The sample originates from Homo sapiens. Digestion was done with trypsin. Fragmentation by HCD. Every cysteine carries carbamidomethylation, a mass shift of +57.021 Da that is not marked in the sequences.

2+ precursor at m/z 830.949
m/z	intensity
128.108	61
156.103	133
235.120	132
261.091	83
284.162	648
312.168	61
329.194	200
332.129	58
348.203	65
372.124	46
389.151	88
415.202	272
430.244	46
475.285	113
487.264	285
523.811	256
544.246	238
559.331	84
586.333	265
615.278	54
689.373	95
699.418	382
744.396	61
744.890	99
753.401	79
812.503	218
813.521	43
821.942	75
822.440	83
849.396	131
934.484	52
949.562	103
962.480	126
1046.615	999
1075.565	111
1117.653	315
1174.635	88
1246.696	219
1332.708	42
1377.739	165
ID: (+42.01)-LQMEAPHIIVGTPGR [secure, 99%]
Molecular formula: C73H121N21O21S; Cleavages seen: 12 of 14; Observed mass: 1659.883 Da; Stretches of unproven order: P13-R15
Ions assigned: [(1046.615, "y10"), (284.162, "b2"), (699.418, "y7"), (1117.653, "y11"), (487.264, "y5"), (415.202, "b3"), (586.333, "y6"), (523.811, "y10++"), (544.246, "b4"), (1246.696, "y12"), (812.503, "y8"), (329.194, "y3"), (1377.739, "y13"), (156.103, "b1"), (235.120, "PH internal"), (849.396, "b7"), (962.480, "b8"), (475.285, "y9++"), (1075.565, "b9"), (949.562, "y9"), (744.890, "y14-NH3++"), (689.373, "y13++"), (389.151, "QME internal"), (1174.635, "b10"), (559.331, "y11++"), (822.440, "precursor-NH3++"), (261.091, "ME internal"), (753.401, "y14++"), (821.942, "precursor-H2O++"), (348.203, "PHI internal"), (744.396, "y14-H2O++"), (312.168, "y3-NH3"), (128.108, "a1"), (332.129, "MEA internal"), (615.278, "b5"), (934.484, "a8"), (430.244, "y4"), (1332.708, "b12")]